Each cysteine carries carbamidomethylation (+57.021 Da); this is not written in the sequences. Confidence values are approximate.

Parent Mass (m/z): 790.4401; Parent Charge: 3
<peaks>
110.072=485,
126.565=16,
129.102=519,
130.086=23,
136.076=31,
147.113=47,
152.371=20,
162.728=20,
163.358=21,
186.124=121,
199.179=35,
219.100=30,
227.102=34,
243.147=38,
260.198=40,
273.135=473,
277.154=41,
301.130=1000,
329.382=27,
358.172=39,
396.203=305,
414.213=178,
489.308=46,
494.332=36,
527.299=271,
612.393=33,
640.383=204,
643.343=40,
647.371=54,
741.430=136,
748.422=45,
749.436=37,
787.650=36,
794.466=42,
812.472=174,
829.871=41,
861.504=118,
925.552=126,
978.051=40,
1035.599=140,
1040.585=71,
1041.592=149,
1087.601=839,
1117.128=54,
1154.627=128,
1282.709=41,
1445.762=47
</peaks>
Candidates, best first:
* HYLLITAIDGGKPELTGTTQLK [99%]
Modified residues: none
Share of listed intensity explained: 87%
Source protein: Protocadherin alpha-3 (PCDHA3, Q9Y5H8)
Residues: 208-229
Taxon: Homo sapiens
Neutral mass: 2368.298 Da
Order not fixed by the main ion series: H1-Y2, P13-E14, G17-T18, T19-Q20
Identified fragments:
- b2, 301.130
- y10, 1087.601
- y1-H2O, 129.102
- imm H, 110.072
- a2, 273.135
- b3-H2O, 396.203
- b4, 527.299
- b5, 640.383
- b3, 414.213
- b7, 812.472
- b6, 741.430
- b11, 1154.627
- b8, 925.552
- GK internal, 186.124
- y8, 861.504
- b9, 1040.585
- y6, 647.371
- y1, 147.113
- y4, 489.308
- y7, 748.422
- b7-H2O, 794.466
- b12, 1282.709
- YL internal, 277.154
- y2, 260.198
- DGGK internal, 358.172
- GGK internal, 243.147
- PE internal, 227.102
- imm Y, 136.076
- y1-NH3, 130.086

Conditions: The biological material was derived from Homo sapiens. Protease for the digest: trypsin. The data were collected using HCD fragmentation.